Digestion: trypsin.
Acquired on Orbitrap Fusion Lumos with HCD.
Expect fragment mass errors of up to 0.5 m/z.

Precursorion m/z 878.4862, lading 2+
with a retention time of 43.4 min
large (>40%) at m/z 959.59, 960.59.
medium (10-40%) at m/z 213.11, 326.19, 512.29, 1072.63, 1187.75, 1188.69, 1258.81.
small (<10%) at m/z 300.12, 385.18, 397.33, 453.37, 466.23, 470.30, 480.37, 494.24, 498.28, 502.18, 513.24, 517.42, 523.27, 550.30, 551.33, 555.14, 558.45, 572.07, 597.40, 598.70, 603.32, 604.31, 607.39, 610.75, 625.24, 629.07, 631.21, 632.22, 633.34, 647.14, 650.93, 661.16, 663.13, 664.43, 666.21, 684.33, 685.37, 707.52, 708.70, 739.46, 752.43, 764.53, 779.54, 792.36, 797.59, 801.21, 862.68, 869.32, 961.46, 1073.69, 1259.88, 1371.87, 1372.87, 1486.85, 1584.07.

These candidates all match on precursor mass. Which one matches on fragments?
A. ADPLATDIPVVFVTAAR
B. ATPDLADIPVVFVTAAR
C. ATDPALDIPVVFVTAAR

Option: B; peptide: ATPDLADIPVVFVTAAR. The b and y ion matches total 10 for A, 16 for B and 14 for C.

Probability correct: 99%
Fragment annotation:
  385.18 b4
  470.30 a5
  498.28 b5
  517.42 y5
  551.33 b6-H2O
  664.43 y6
  684.33 b7
  779.54 b8-H2O
  797.59 b8
  862.68 y8
  959.59 y9
  960.59 y9 iso1
  1072.63 y10
  1073.69 y10 iso1
  1187.75 y11
  1188.69 y11 iso1
  1258.81 y12
  1259.88 y12 iso1
  1371.87 y13
  1372.87 y13 iso1
  1486.85 y14
  1584.07 y15